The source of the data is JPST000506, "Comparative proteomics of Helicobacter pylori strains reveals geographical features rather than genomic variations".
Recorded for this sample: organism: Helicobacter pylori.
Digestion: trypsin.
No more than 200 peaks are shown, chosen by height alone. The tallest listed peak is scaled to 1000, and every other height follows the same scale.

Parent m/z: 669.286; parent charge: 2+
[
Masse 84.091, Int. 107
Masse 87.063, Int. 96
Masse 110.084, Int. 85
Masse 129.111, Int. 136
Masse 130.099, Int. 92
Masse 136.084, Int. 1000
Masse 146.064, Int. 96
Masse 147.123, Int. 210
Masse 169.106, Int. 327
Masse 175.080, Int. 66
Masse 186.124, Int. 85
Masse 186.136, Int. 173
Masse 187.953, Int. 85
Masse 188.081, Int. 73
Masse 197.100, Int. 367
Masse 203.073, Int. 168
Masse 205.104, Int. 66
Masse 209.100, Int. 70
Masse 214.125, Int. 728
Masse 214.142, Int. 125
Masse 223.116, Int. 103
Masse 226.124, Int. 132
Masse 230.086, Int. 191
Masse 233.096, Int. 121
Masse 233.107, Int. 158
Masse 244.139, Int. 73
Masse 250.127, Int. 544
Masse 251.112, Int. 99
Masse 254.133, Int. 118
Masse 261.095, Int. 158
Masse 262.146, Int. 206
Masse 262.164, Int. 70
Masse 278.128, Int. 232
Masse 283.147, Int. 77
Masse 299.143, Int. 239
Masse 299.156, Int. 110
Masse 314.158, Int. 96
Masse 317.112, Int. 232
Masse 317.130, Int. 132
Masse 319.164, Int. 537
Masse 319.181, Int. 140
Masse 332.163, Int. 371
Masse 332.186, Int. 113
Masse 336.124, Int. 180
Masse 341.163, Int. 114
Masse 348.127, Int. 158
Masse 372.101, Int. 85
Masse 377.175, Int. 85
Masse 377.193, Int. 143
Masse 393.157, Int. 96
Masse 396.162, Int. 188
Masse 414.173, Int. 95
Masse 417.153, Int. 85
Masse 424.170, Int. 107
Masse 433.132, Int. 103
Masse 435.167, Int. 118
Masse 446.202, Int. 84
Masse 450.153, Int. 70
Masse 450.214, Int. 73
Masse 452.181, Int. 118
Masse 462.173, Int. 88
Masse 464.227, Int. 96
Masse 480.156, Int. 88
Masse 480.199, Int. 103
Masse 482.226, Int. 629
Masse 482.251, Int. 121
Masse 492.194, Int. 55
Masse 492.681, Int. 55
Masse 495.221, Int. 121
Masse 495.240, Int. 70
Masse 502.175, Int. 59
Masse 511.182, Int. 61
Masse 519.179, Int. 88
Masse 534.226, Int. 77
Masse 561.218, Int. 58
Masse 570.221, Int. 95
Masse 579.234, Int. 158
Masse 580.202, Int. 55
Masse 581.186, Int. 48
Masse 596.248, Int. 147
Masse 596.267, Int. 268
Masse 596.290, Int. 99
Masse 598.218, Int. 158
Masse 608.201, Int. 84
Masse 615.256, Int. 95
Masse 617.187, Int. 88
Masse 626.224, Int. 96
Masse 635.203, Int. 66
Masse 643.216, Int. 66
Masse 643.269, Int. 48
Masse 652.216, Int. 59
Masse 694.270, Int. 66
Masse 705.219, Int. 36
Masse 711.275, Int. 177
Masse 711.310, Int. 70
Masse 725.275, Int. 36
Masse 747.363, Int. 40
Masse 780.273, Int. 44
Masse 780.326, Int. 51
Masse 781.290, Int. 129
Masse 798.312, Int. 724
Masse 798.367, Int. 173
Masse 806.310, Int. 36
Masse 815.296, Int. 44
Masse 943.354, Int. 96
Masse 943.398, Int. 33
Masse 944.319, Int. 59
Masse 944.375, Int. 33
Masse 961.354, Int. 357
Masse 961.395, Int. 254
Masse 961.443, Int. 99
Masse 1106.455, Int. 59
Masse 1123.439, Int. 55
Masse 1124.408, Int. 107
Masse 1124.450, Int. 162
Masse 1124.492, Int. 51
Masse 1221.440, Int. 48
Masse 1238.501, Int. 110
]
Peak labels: 186.124 a2; 317.112 internal-SDN; 319.164 y3; 377.175 b3; 482.226 y4; 579.234 y5-17; 596.267 y5; 694.270 y6-17; 725.275 b6-17; 780.326 y7-18; 781.290 y7-17; 798.312 y7; 943.398 y8-18; 944.375 y8-17; 961.395 y8; 1106.455 y9-18; 1124.450 y9; 1238.501 y10
Hits:
1. VNYYSDNYGDK	0.99
Molecular formula: C59H80N14O22
Calculated monoisotopic mass: 1336.5572 Da
Bond coverage: 7 of 10
Order not fixed by the main ion series: S5-D6, G9-K11